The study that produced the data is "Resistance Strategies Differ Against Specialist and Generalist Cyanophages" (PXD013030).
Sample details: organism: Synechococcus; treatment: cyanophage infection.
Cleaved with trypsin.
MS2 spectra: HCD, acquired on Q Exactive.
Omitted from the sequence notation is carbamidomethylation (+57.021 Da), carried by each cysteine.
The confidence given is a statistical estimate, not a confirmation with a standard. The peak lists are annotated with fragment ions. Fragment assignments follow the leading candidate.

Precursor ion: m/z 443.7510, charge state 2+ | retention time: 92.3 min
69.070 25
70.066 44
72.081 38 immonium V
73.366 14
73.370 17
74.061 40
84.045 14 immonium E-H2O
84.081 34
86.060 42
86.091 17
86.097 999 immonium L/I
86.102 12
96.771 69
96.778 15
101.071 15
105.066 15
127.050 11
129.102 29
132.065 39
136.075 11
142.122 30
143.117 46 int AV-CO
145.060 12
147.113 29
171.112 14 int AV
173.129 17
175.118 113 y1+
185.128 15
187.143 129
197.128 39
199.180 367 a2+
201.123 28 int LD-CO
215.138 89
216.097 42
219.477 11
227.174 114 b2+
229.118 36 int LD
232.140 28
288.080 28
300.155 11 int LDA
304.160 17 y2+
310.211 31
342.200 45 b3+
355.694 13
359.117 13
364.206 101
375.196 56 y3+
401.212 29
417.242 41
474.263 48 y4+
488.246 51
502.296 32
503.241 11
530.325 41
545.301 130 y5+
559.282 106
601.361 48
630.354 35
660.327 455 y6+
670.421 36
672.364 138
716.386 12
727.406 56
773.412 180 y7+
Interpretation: ILDAVAER
Posterior probability: 0.98
Mods: none
Molecular formula: C38H67N11O13
Theoretical neutral mass: 885.4920 Da
Precursor error: -5.1 ppm
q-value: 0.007
Order not fixed by the main ion series: none